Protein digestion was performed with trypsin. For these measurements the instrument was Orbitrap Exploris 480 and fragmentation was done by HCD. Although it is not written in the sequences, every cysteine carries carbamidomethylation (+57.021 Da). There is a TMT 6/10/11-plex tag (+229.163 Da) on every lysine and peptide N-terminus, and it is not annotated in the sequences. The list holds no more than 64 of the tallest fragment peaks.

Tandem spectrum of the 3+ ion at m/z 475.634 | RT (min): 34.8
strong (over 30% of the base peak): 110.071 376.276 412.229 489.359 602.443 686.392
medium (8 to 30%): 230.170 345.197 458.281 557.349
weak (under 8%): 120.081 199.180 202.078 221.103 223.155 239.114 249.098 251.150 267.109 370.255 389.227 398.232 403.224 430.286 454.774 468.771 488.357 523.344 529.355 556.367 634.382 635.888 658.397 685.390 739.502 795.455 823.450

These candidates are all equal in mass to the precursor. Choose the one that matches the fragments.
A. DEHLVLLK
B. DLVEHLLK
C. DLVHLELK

B

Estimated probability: 0.99
Annotation:
376.276	y(1)
489.359	y(2)
602.443	y(3)
739.502	y(4)
370.255	y(4)(2+)
345.197	b(1)
458.281	b(2)
557.349	b(3)
686.392	b(4)
823.450	b(5)
412.229	b(5)(2+)
468.771	b(6)(2+)
403.224	b(5)-18(2+)
430.286	a(2)
529.355	a(3)
658.397	a(4)
795.455	a(5)
223.155	int(HL-28)
239.114	int(EH-28)
249.098	int(EH-18)
251.150	int(HL)
267.109	int(EH)
110.071	immonium H
230.170	tag ion